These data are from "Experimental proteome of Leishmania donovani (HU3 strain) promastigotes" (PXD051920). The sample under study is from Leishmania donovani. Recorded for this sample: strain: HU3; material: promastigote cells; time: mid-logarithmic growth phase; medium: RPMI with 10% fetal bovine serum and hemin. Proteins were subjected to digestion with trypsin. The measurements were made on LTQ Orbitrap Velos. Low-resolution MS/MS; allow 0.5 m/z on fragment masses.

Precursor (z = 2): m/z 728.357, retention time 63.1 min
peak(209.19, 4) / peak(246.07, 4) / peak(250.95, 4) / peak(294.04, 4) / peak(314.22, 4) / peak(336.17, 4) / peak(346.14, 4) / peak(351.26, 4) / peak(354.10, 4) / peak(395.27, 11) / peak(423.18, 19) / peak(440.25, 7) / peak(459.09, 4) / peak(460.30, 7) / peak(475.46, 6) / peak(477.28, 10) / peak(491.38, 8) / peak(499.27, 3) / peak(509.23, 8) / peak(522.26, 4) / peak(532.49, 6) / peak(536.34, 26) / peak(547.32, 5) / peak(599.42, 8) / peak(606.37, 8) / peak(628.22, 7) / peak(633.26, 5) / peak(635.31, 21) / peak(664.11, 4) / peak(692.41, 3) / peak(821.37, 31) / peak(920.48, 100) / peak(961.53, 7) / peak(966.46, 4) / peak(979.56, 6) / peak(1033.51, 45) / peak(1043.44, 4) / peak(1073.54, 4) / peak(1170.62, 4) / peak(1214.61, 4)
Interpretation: GEVHIVTNEMGNR
Certainty: 99%
Modifications: none
Calculated monoisotopic mass: 1454.6936 Da
Bonds covered: 7 of 12
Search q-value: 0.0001
Observed mass: 1454.699 Da
Order taken from the database: G1-V3, T7-N8, G11-R13
Peak annotations: y8 920.48 | y9 1033.51 | y7 821.37 | b5 536.34 | b6 or y11^2 635.31 | b4 423.18 | a4 395.27 | y4 477.28 | y5 606.37 | y4-NH3 460.30 | b9-H2O 961.53 | b9 979.56 | y3 346.14 | y10 1170.62